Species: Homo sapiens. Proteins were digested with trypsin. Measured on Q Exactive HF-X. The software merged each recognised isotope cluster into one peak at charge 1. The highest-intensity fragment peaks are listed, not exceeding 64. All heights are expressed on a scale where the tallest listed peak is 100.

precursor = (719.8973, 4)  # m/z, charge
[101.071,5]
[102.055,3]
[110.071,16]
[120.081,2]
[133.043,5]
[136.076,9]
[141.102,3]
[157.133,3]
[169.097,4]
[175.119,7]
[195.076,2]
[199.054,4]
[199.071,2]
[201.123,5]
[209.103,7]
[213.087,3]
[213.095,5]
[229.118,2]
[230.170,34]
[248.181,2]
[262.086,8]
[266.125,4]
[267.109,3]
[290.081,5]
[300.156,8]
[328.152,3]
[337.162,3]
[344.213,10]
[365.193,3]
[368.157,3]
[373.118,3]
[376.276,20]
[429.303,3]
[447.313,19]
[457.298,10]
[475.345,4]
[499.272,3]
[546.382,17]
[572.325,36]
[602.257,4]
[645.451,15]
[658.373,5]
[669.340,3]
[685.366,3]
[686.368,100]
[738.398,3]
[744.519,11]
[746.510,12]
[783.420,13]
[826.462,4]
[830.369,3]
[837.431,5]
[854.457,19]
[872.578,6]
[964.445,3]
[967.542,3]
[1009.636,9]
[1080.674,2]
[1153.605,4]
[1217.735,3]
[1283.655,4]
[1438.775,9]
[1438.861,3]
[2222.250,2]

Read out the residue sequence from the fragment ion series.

At charge 4+, a precursor m/z of 719.8973 gives a neutral mass of 2875.560 Da.

Start at 19.018 (water plus a proton) and follow the y series from the C-terminus:
y1 376.276: +357.258 = K(+229.16)
y2 447.313: +71.037 = A
y3 546.382: +99.069 = V
y4 645.451: +99.069 = V
y5 744.519: +99.068 = V
y6 872.578: +128.059 = Q
y7 1009.636: +137.058 = H
y8 1080.674: +71.038 = A
y9 1217.735: +137.061 = H
Going from the last y ion to the whole peptide (MH+): 1658.83 = a gap that this step does not resolve

From the N-terminus, the b series, with one proton (1.007) as its origin:
b1 344.213: +343.206 = N with the terminal +229.16
b2 457.298: +113.085 = L/I
b3 572.325: +115.027 = D
b4 686.368: +114.043 = N
b5 783.420: +97.052 = P
b6 854.457: +71.037 = A
b7 967.542: +113.085 = L/I
b? 1153.605: +186.063 = perhaps W, or A + D, or E + G (order unknown)

Joining the ladders at b 1153.605 and y 1217.735: 506.23 = a gap that this step does not resolve

Together the steps give (+229.16)-NLDNPAL<gap 186.063><gap 506.23>HAHQVVVAK(+229.16), with each open stretch written as its mass. Each L may be isoleucine.

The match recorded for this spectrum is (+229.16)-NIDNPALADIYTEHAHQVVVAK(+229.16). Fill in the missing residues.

186.063 Da is AD, whose residues add up to 186.064.
506.23 Da is IYTE, whose residues add up to 506.238.
Whole peptide: calculated 2875.560 Da, measured 2875.560.

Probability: 0.99
Annotated peaks: 101.071 (imm. Q), 102.055 (imm. E), 110.071 (imm. H), 136.076 (imm. Y), 141.102 (int. PA-CO), 169.097 (int. PA), 201.123 (int. ID-CO), 209.103 (int. HA), 229.118 (int. ID), 230.170 (intact tag), 266.125 (int. HQ), 267.109 (int. EH), 300.156 (int. LAD), 337.162 (int. AHQ), 344.213 (b1), 365.193 (int. HQV), 368.157 (int. TEH), 376.276 (y1), 429.303 (a2), 447.313 (y2), 457.298 (b2), 546.382 (y3), 572.325 (b3), 645.451 (y4), 658.373 (a4), 669.340 (b4-NH3), 686.368 (b4), 744.519 (y5), 783.420 (b5), 826.462 (a6), 837.431 (b6-NH3), 854.457 (b6), 872.578 (y6), 967.542 (b7), 1009.636 (y7), 1080.674 (y8), 1153.605 (b9), 1217.735 (y9)